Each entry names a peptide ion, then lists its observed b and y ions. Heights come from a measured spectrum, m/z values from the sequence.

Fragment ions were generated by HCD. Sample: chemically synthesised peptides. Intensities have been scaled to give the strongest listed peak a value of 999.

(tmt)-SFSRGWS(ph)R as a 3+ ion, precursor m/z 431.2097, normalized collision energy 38
175.119 999 y1
317.202 869 b1
354.206 310 b4^2
382.716 110 b5^2
464.271 819 b2
475.756 90 b6^2
551.303 380 b3

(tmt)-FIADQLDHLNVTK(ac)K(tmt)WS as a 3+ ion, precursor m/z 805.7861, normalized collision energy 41
377.239 460 b1
490.323 340 b2
561.360 300 b3
585.311 370 b8^2
641.853 70 b9^2
649.387 280 y3
676.387 889 b4
698.875 120 b10^2
804.445 549 b5
819.493 120 y4
917.529 140 b6
920.540 210 y5
1019.609 100 y6
1032.556 999 b7
1133.652 130 y7
1169.615 50 b8
1246.736 40 y8

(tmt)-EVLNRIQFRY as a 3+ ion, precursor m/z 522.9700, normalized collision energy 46
182.081 40 y1
338.182 70 y2
359.213 999 b1
421.258 240 b5^2
458.281 999 b2
477.800 40 b6^2
485.251 100 y3
541.830 80 b7^2
571.365 380 b3
604.849 50 y9^2
613.309 240 y4
615.364 90 b8^2
685.408 230 b4
726.393 170 y5

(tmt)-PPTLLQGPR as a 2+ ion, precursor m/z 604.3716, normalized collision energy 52
175.119 700 y1
229.130 26 y4^2
272.172 428 y2
327.223 169 b1
329.193 532 y3
342.214 26 y6^2
424.276 65 b2
457.252 221 y4
525.323 999 b3
570.336 130 y5
638.407 675 b4
683.420 104 y6
751.492 104 b5
784.468 39 y7
881.520 195 y8

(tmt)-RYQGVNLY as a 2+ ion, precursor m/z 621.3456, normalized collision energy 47
182.081 379 y1
295.165 76 y2
367.711 999 b4^2
386.271 379 b1
417.245 341 b5^2
474.267 683 b6^2
549.335 519 b2
677.393 152 b3
734.415 468 b4
833.483 152 b5
947.526 367 b6

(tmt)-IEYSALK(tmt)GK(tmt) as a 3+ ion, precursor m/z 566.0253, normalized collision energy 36
343.254 450 b1
376.276 370 y1
395.781 140 y3^2
433.297 509 y2
452.323 210 y4^2
472.297 460 b2
487.842 130 y5^2
531.358 300 y6^2
612.889 609 y7^2
632.389 240 b7^2
635.360 130 b3
660.900 80 b8^2
677.411 999 y8^2
722.392 200 b4
790.555 110 y3
793.429 220 b5
906.513 130 b6
1061.708 90 y6
1353.814 40 y8

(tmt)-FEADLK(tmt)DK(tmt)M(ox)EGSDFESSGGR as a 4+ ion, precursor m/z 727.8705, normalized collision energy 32
463.226 285 y5
637.688 143 b10^3
639.361 714 b7^2
692.345 999 b4
739.337 428 y7
739.712 856 y16^3
816.085 285 b15^3
912.121 285 b19^3
998.417 143 y10